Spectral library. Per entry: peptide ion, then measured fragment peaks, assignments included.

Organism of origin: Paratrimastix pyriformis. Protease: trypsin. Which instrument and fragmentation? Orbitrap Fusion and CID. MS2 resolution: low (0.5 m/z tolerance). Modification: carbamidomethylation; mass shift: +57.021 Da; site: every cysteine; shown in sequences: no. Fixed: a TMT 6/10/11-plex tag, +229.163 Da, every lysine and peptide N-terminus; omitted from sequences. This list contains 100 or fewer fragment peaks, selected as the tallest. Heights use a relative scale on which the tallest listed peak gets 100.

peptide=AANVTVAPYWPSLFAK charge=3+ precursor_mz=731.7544
334.6|7
376.4|23 "y1"
377.3|11
384.3|15
393.1|13
419.3|9
429.0|17
446.2|28
447.5|65 "y2"
466.4|7
477.3|13 "b8^2"
486.2|7 "b3"
507.8|7
516.9|13
539.5|18 "y7^2"
543.2|6
551.4|10
558.8|16 "b9^2"
559.7|11
577.0|6
585.1|11
594.3|69 "y3"
595.4|18 "y3 M+1"
601.3|7
614.4|25
620.2|6
632.8|7
634.1|10
636.3|9
652.1|99 "b10^2"
655.9|12
656.6|8
659.2|6
660.2|6
664.2|7
665.8|12
666.8|15
668.2|12
669.7|100 "y9^2"
673.3|11
675.0|5
679.6|7
682.0|6
683.2|5
699.2|8
700.4|11 "b11^2"
701.8|8
705.0|18 "y10^2"
706.8|8
707.8|8
711.5|8
714.5|27
715.5|8
716.4|9
720.2|6
723.1|40
724.1|9
765.4|14
769.3|7
770.1|7
778.4|8
780.9|9
784.3|13
785.5|32 "b6"
786.5|18 "b6 M+1"
788.6|8
791.8|58
794.2|9
795.3|10
800.9|18
854.6|13 "y13^2"
856.5|65 "b7"
857.6|41 "b7 M+1"
859.8|7
874.3|47 "b14^2"
890.3|8
891.6|76 "y6"
892.6|38 "y6 M+1"
903.6|6
904.4|15
909.9|20
947.2|16 "y15^2"
947.9|15
975.5|12
982.9|9
983.9|28
984.8|8
998.1|16
1046.9|7
1062.8|6
1071.6|10
1077.6|6 "y7"
1078.6|7
1091.4|8
1100.2|9
1116.7|22 "b9"
1117.6|11 "b9 M+1"
1302.8|16 "b10"
1303.8|18
1338.8|17
Assignment confidence: 0.99

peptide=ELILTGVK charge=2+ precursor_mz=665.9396
230.3|21
247.2|4
248.2|3
272.2|6
329.2|9
330.3|5
331.2|18 "a1"
359.2|40 "b1"
360.1|3 "b1 M+1"
375.7|3
376.3|43 "y1"
377.3|5 "y1 M+1"
433.4|8
434.3|4
442.3|6
443.3|6
444.3|10 "a2"
471.3|3
472.4|63 "b2"
475.4|13 "y2"
520.3|5
532.3|54 "y3"
533.4|5 "y3 M+1"
555.4|9
556.4|10
557.3|11 "a3"
574.5|15
575.4|20
576.4|7
580.0|8
584.4|5
585.5|100 "b3"
587.2|4
588.3|3
612.7|4
615.4|4 "y4-H2O"
619.4|5
632.3|3
633.5|76 "y4"
634.6|8 "y4 M+1"
639.0|3
639.9|4
644.0|23
645.7|3
647.8|6
649.7|3
652.2|4
653.5|16
654.8|6
655.9|4
657.0|56 "precursor-H2O^2"
658.3|6
671.7|3
674.4|3
698.6|61 "b4"
700.4|3
712.4|4
718.4|3
728.8|3
737.2|3
738.4|8
739.7|3
746.4|92 "y5"
747.5|5 "y5 M+1"
755.4|12
756.6|8
757.6|4
774.5|4
775.5|8
776.5|6
781.4|4
799.5|31 "b5"
801.6|3
810.3|4
811.3|5
838.5|6
841.5|4
853.7|3
856.7|17 "b6"
859.5|47 "y6"
860.9|5
887.6|4
888.6|5
889.5|5
897.4|3
898.5|6
927.5|4
955.7|22 "b7"
971.5|3
972.9|48
1002.7|7
1083.8|3
1084.8|7
1101.8|20
1158.8|4
1172.9|17
1173.8|12
1174.8|14
1175.8|45
1176.9|28
Assignment confidence: 0.99

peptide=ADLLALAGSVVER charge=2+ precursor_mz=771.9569
230.3|7
269.2|3
273.3|6 "a1"
287.2|3 "y2-NH3"
301.3|11 "b1"
344.2|3
376.2|3
386.3|4 "y3-NH3"
413.8|13
415.3|5
416.2|100 "b2"
416.9|6
448.7|4
449.3|13
477.7|6
489.2|3
501.2|5 "a3"
502.3|3 "y4"
512.3|5
529.3|42 "b3"
561.9|3
577.6|4
579.1|4
589.2|4 "y5"
602.3|3
614.4|8 "a4"
641.2|9
642.4|49 "b4"
646.4|31 "y6"
656.0|3
660.6|22
666.2|3
669.7|15
706.2|3
713.4|60 "b5"
714.4|4 "b5 M+1"
717.3|39 "y7"
718.5|4 "y7 M+1"
719.3|44
720.6|3
723.8|4
736.6|3
742.1|3
745.2|3
747.2|4
751.1|15
753.7|8
754.7|5
755.6|3
757.2|17
758.9|22
760.1|11
761.0|6
761.7|3
763.1|62 "precursor-H2O^2"
798.5|3 "a6"
803.9|14
810.2|4
826.4|45 "b6"
827.5|3 "b6 M+1"
830.4|31 "y8"
831.4|3 "y8 M+1"
861.5|3
866.0|7
897.6|26 "b7"
900.6|3
901.5|60 "y9"
903.4|3
904.2|3
947.7|3
954.7|7 "b8"
980.3|3
985.2|3
995.3|3
1013.9|4
1014.7|52 "y10"
1023.7|12 "b9-H2O"
1041.6|11 "b9"
1079.3|3
1080.1|6
1122.8|17 "b10-H2O"
1127.7|88 "y11"
1128.8|13 "y11 M+1"
1130.1|3
1137.9|4
1138.6|11
1139.3|3
1140.7|3 "b10"
1224.8|3 "y12-H2O"
1239.9|10 "b11"
1242.8|21 "y12"
1313.9|12
1350.8|3 "b12-H2O"
1368.9|21 "b12"
1370.7|4
1384.8|7
1385.9|9
1386.9|8
1387.9|42
1388.9|12
Assignment confidence: 0.99